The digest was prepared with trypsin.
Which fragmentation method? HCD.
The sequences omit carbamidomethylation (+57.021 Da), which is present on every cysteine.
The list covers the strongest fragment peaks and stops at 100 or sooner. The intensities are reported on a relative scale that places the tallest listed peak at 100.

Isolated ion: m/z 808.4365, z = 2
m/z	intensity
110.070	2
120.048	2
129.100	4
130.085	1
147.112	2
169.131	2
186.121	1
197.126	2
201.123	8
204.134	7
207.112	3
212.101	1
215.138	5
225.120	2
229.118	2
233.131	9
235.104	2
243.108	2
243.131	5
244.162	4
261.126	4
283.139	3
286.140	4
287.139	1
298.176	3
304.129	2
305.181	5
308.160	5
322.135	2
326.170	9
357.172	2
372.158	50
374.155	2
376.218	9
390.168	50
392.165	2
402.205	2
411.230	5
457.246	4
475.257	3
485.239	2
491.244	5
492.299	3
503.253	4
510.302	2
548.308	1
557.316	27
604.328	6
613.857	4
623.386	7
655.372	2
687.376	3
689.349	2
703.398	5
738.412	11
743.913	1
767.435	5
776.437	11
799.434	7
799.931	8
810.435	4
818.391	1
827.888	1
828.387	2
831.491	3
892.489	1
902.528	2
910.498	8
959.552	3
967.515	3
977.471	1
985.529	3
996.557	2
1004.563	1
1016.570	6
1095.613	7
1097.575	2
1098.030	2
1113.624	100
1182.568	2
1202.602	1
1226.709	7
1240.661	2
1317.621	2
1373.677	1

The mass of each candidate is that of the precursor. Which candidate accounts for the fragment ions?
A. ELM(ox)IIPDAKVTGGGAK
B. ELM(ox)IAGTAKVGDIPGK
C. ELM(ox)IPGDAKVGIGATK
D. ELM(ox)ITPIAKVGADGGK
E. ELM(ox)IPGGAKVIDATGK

E - ELM(ox)IPGGAKVIDATGK. Series b and y, matched ions: 10 for A, 12 for B, 14 for C, 11 for D and 22 for E.

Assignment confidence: very high
Peaks accounted for: y1+ 147.11, y2+ 204.13, y3+ 305.18, y4+ 376.22, y5+ 491.24, y6+ 604.33, y7+ 703.40, y8+ 831.49, y9+ 902.53, y10+ 959.55, y11+ 1016.57, y12+ 1113.62, y12++ 557.32, y13+ 1226.71, y13++ 613.86, y14++ 687.38, y15++ 743.91, b2+ 243.13, b3+ 390.17, b4+ 503.25, b9++ 457.25, b12+ 1240.66, y1-H2O+ 129.10, y1-NH3+ 130.09, y12-H2O+ 1095.61, y12-H2O++ 548.31, y14-CH4SO++ 655.37, b2-H2O+ 225.12, b3-CH4SO+ 326.17, b3-H2O+ 372.16, b4-H2O+ 485.24, a2+ 215.14, a4+ 475.26, precursor-CH4SO++ 776.44, precursor-H2O++ 799.43, precursor-NH3++ 799.93, int. ID-CO 201.12, int. PGG 212.10, int. ID 229.12, int. LM(ox)-CO 233.13, int. LM(ox) 261.13, int. PGGA 283.14, int. PGGAKV 510.30